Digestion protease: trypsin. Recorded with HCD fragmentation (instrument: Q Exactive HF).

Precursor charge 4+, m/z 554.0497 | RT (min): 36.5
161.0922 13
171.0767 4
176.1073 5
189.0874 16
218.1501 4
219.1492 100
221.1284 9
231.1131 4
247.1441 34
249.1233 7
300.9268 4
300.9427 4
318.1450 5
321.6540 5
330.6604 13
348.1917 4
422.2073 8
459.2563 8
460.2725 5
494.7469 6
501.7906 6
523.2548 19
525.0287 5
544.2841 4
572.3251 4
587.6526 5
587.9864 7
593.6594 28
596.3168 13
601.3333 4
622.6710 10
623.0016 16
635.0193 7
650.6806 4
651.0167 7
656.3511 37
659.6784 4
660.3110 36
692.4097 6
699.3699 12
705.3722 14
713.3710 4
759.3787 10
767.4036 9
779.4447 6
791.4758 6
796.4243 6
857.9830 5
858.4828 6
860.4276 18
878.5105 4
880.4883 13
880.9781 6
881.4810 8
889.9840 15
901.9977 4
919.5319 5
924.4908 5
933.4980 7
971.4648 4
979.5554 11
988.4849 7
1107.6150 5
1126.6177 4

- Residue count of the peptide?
  20 amino acid residues.

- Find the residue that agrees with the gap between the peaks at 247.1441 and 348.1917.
  Between the peaks lies a gap of 101.0476, matching threonine (T), for which the residue mass is 101.0477.

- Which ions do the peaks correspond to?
  218.1501 is y2 | 422.2073 is y4 | 523.2548 is y5 | 660.3110 is y6 | 330.6604 is y6++ | 759.3787 is y7 | 860.4276 is y8 | 988.4849 is y9 | 494.7469 is y9++ | 544.2841 is y10++ | 889.9840 is y16++ | 593.6594 is y16+++ | 933.4980 is y17++ | 622.6710 is y17+++ | 656.3511 is y18+++ | 705.3722 is y19+++ | 247.1441 is b2 | 348.1917 is b3 | 1126.6177 is b10 | 459.2563 is y5-CH4SO | 596.3168 is y6-CH4SO | 321.6540 is y6-H2O++ | 971.4648 is y9-NH3 | 857.9830 is y16-CH4SO++ | 880.9781 is y16-H2O++ | 924.4908 is y17-H2O++ | 881.4810 is b8-NH3 | 219.1492 is a2 | 161.0922 is int(TS-CO) | 171.0767 is int(TS-H2O) | 189.0874 is int(TS) | 221.1284 is int(FT-CO) | 231.1131 is int(FT-H2O) | 249.1233 is int(FT) | 692.4097 is int(PIRPDI) | 623.0016 is y17+++ M+1 | 858.4828 is y16-CH4SO++ M+1

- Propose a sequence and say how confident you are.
  VFTSPIRPDIVQTVHTGM[Oxidation]AK - 0.99